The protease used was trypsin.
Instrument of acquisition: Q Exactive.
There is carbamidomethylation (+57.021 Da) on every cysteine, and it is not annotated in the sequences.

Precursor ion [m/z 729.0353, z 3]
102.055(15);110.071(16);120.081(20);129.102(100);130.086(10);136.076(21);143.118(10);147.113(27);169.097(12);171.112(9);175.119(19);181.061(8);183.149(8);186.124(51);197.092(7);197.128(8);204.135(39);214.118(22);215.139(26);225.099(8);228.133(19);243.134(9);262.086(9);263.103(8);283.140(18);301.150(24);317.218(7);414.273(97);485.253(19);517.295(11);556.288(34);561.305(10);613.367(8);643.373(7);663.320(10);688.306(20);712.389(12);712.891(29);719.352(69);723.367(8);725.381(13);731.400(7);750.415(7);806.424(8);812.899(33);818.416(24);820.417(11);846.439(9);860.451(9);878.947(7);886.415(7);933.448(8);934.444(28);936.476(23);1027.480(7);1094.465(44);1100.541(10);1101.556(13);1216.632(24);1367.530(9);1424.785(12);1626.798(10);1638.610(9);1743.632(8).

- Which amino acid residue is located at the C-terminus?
  K, lysine.

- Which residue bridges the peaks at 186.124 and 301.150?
  The spacing comes out at 115.026. That corresponds to aspartate (D), residue mass 115.027.

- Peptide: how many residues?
  The peptide is 20 residues long.

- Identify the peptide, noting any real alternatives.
  GKDFLGIEGIEEM(+15.99)HAQPLGK
Confidence in the match: confident, 99%

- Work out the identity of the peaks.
  129.102,y1-18
414.273,y4
719.352,y13-17^2
186.124,b2
204.135,y2
812.899,y15^2
147.113,y1
215.139,internal IE-28
301.150,b3
120.081,immonium F
283.140,b3-18
110.071,immonium H
102.055,immonium E
169.097,b2-17
143.118,internal LG-28
561.305,b5
130.086,y1-17
663.320,y12^2
243.134,internal IE
860.451,b8
171.112,internal LG
723.367,precursor-17^3
263.103,internal DF
613.367,y6
750.415,y7
731.400,b7
317.218,y3
886.415,b16^2

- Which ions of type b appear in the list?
  b2, b3, b5, b7, b8 and b16.

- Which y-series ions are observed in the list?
  y1, y2, y3, y4, y6, y7, y12 and y15.

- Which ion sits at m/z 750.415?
  The ion y7 gives the peak at m/z 750.415; it corresponds to the last 7 residues (HAQPLGK), charge 1+.